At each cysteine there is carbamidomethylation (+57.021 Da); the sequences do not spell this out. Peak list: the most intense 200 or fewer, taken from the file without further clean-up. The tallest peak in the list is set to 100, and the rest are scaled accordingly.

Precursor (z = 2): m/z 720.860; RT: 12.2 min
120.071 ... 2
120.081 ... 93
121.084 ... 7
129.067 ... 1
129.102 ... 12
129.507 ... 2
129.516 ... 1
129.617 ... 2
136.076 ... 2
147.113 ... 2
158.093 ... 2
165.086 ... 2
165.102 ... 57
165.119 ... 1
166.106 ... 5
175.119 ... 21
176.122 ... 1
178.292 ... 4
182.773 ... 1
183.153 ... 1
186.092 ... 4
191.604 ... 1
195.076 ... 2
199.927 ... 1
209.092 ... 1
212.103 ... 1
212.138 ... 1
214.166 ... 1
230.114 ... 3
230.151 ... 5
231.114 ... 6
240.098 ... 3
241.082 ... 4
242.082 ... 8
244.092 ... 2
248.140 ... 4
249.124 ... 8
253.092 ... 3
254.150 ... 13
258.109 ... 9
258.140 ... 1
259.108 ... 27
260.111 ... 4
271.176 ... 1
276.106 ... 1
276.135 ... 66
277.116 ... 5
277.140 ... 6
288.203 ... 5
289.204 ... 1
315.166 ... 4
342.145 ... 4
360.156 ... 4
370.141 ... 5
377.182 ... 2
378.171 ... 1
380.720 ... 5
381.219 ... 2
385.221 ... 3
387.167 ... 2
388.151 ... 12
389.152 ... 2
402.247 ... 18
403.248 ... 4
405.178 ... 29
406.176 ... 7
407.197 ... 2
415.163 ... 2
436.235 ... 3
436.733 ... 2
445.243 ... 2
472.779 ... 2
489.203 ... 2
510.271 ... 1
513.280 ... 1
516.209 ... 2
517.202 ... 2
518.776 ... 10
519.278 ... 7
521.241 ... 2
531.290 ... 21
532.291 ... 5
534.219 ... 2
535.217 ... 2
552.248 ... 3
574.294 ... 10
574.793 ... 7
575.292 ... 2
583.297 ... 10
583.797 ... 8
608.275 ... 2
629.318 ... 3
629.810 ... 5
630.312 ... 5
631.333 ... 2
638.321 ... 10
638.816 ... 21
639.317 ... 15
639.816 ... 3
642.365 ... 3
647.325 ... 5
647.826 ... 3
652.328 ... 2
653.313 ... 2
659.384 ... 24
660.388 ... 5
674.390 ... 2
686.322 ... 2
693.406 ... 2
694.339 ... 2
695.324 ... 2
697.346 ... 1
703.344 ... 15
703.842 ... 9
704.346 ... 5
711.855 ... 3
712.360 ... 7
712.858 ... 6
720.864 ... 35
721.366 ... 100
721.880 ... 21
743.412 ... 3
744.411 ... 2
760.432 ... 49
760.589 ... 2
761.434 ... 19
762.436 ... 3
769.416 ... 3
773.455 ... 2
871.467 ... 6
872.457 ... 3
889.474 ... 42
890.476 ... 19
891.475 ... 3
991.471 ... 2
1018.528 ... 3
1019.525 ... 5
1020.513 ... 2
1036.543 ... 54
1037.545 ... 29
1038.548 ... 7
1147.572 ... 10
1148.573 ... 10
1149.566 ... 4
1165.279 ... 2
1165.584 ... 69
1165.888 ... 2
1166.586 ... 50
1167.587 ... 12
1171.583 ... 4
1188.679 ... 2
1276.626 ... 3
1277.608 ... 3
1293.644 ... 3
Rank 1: FQEFETKENIR
Match confidence: 99%
Formula: C64H97N17O21 | Theoretical neutral mass: 1439.7045 Da | Explained intensity: 70% | Source protein: Tudor domain-containing protein 6 (Tdrd6, P61407) | Organism: Mus musculus
Fragment annotation: imm(F) 120.081; imm(F) 13C 121.084; y1-NH3 158.093; y1 175.119; y1 13C 176.122; internal TK-H2O 212.138; internal QE-CO 230.114; internal TK 230.151; internal QE-H2O 240.098; internal EN 244.092; a2 248.140; internal EF-CO 249.124; internal QE 258.109; b2-NH3 259.108; b2-NH3 13C 260.111; y2-NH3 271.176; b2 276.135; internal EF 277.116; b2 13C 277.140; y2 288.203; y2 13C 289.204; a3 377.182; y6^2 380.720; y6^2 13C 381.219; y3-NH3 385.221; b3-H2O 387.167; b3-NH3 388.151; b3-NH3 13C 389.152; y3 402.247; y3 13C 403.248; b3 405.178; y7-H2O^2 436.235; y7-H2O^2 13C 436.733; y7^2 445.243; y4-H2O 513.280; y8^2 518.776; y8^2 13C 519.278; y4 531.290; y4 13C 532.291; internal QEFE 534.219; internal QEFE 13C 535.217; b4 552.248; y9-H2O^2 574.294; y9-H2O^2 13C 574.793; y9-H2O^2 13C2 575.292; y9^2 583.297; y9^2 13C 583.797; y10-H2O^2 638.321; y10-NH3^2 638.816; y10-NH3^2 13C 639.317; y10-NH3^2 13C2 639.816; y10^2 647.325; y10^2 13C 647.826; y5 659.384; y5 13C 660.388; precursor-H2O^2 711.855; precursor^2 720.864; y6-NH3 743.412; y6-NH3 13C 744.411; y6 760.432; y6 13C 761.434; y6 13C2 762.436; y7-H2O 871.467; y7-NH3 872.457; y7 889.474; y7 13C 890.476; y7 13C2 891.475; y8-H2O 1018.528; y8-NH3 1019.525; y8 1036.543; y8 13C 1037.545; y8 13C2 1038.548; y9-H2O 1147.572; y9-H2O 13C 1148.573; y9 1165.584; y9 13C 1166.586; y9 13C2 1167.587; y10-NH3 1276.626; y10 1293.644

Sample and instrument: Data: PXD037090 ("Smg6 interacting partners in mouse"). Sample from Mus musculus. The sample: material: chromatoid body from testis; genotype: control (Smg6 floxed, Ngn3-Cre negative); extract: DDX4 immunoprecipitation (chromatoid body isolation). The digestion used trypsin. Measured on LTQ Orbitrap Elite (HCD).